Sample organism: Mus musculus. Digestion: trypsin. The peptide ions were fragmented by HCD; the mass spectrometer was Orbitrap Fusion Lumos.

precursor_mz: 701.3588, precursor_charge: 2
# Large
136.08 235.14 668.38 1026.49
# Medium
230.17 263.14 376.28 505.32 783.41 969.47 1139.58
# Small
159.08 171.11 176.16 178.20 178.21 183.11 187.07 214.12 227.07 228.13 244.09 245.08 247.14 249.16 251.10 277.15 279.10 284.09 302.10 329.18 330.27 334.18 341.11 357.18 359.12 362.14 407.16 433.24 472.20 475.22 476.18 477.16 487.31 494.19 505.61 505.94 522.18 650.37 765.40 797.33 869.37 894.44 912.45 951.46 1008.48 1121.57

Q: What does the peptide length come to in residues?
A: The peptide is 10 residues long.

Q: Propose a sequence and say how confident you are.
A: VYIGGEDYEK(+229.16)
Assignment confidence: very strong, 99%
Runners-up: none in contention

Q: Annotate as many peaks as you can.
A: y7 = 1026.49; a2 = 235.14; imm(Y) = 136.08; y3 = 668.38; y1 = 376.28; y2 = 505.32; y4 = 783.41; b2 = 263.14; y6 = 969.47; y8 = 1139.58; tag ion = 230.17; internal-YI-CO = 249.16; y5 = 912.45; y7-H2O = 1008.48; internal-GGED = 359.12; internal-GGE = 244.09; internal-IGG = 228.13; y2-H2O = 487.31; internal-GED = 302.10; internal-IG = 171.11; y5-H2O = 894.44; internal-DY-CO = 251.10; internal-ED = 245.08; internal-YI = 277.15; y6-H2O = 951.46; internal-GE = 187.07; y8-H2O = 1121.57; y4-H2O = 765.40; y3-H2O = 650.37; internal-YIG = 334.18; internal-DY = 279.10; b4 = 433.24; internal-GE-CO = 159.08; internal-IGGE = 357.18; internal-ED-H2O = 227.07; internal-GED-H2O = 284.09